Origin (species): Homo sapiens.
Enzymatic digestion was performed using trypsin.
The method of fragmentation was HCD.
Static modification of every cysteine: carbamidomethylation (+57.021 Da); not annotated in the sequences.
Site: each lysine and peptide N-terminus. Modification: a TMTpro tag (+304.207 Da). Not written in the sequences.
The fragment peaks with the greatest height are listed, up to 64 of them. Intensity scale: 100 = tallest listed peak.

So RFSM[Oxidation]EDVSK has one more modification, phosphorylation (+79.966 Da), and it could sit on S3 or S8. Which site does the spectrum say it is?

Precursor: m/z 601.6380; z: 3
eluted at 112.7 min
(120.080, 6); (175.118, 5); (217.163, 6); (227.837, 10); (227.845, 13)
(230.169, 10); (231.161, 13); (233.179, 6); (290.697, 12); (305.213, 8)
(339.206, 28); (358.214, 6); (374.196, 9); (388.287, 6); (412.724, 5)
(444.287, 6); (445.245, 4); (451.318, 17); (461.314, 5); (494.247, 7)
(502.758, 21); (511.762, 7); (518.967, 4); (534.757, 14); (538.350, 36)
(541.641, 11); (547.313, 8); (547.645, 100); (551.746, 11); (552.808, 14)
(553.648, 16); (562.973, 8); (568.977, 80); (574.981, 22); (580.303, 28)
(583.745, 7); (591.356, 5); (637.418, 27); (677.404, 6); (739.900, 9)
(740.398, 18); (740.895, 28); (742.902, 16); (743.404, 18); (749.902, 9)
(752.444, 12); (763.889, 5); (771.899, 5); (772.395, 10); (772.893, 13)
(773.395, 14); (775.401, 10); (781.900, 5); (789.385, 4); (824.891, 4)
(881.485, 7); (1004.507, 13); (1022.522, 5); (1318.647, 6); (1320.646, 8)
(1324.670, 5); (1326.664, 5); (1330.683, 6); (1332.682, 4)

It is S3, and not S8, that fits y2+ at 538.350, y3+ at 637.418 and y4+ at 752.444. The modified site is S3, giving RFS[Phospho]M[Oxidation]EDVSK.

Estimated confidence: confident, 99%
Peak identities: 451.318: y1+ +K; 538.350: y2+ +S; 637.418: y3+ +V; 752.444: y4+ +D; 881.485: y5+ +E; 461.314: b1+ +R; 231.161: b1++; 583.745: b6++; 591.356: b2-NH3+; 677.404: b3-H3PO4+; 339.206: b3-H3PO4++; 412.724: b4-H3PO4++; 534.757: b6-H3PO4++; 568.977: parent-H3PO4+++; 580.303: parent-CH4SO+++; 120.080: imm(F); 305.213: cleaved tag